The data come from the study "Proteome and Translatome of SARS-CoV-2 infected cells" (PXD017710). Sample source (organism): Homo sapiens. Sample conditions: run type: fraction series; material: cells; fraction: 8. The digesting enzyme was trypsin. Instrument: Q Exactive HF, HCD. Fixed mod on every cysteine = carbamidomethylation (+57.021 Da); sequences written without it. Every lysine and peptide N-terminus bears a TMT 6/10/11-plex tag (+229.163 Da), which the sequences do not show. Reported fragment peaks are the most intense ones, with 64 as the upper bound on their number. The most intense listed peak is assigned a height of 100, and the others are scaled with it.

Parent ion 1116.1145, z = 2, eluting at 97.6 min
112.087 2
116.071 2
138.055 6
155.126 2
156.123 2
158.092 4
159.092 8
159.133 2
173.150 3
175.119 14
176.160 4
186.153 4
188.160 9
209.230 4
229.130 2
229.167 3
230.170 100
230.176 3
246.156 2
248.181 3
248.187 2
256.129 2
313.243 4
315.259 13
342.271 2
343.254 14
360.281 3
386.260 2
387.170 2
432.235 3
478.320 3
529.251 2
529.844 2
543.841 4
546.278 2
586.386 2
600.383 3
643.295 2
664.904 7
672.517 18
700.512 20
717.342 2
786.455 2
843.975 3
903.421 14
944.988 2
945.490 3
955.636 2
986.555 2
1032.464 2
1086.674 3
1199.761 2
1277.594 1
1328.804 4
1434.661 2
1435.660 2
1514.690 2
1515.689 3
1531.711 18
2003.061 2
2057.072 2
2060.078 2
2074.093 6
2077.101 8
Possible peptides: {"LKPGTMIEWGNNWAR": "very high, 99%"}
PTMs: only the fixed ones
Formula: C96[13C]8H161N25[15N]2O25S
Monoisotopic mass: 2230.2087 Da
Share of listed intensity explained: 75%
Bonds covered: 13 of 14
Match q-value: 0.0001
Source protein: Protein NipSnap homolog 1 (NIPSNAP1, Q9BPW8)
Location: 192-206
Taxon: Homo sapiens
Neutral mass: 2230.214 Da
Residues whose order the peaks leave open: G4-T5
Labelled peaks:
| m/z | ion |
|---|---|
| 230.170 | intact tag |
| 700.512 | b2 |
| 672.517 | a2 |
| 1531.711 | y13 |
| 175.119 | y1 |
| 903.421 | y7 |
| 343.254 | b1 |
| 315.259 | a1 |
| 159.092 | W immonium |
| 664.904 | b8++ |
| 1328.804 | b8 |
| 158.092 | y1-NH3 |
| 600.383 | b7++ |
| 1086.674 | b6 |
| 945.490 | y14++ isotope |
| 432.235 | y3 |
| 1515.689 | y13-NH3 isotope |
| 529.251 | y4-NH3 |
| 955.636 | b5 |
| 717.342 | y6 |
| 786.455 | b10++ |
| 246.156 | y2 |
| 1199.761 | b7 |
| 546.278 | y4 |
| 1435.660 | y12 isotope |
| 387.170 | internal-PGTM |
| 112.087 | R-NH3 immonium |
| 1514.690 | y13-NH3 |
| 1032.464 | y8 |
| 643.295 | y5-NH3 |
| 1434.661 | y12 |
| 229.130 | y2-NH3 |
| 944.988 | y14++ |
| 256.129 | internal-PGT |